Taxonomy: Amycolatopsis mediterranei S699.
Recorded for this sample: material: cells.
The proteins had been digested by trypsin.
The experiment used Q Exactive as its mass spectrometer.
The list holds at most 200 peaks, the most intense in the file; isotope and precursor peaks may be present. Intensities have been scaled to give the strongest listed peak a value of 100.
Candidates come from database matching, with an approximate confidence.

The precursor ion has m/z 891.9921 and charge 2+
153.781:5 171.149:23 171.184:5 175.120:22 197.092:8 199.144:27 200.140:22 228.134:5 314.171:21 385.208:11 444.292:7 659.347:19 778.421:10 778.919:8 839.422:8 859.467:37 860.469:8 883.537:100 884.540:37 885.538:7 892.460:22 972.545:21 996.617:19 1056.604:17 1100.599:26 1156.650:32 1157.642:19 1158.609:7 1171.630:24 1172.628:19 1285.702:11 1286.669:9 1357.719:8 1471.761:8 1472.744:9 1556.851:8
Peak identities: 175.120 y1 | 444.292 y4 | 883.537 y8 | 996.617 y9 | 1156.650 y10 | 1285.702 y11 | 1471.761 y13 | 199.144 b2 | 171.149 a2 | 884.540 y8+i | 885.538 y8+2i
Sequence: VVLDAEC(cam)LPQTIAVVR (firm)
PTMs: carbamidomethylation on C7 | Chemical formula: C78H135N21O24S | Calculated monoisotopic mass: 1781.9710 Da | Protein: Glycine dehydrogenase (decarboxylating) (gcvP, A0A9R0NTK0) | Position in protein: 144-159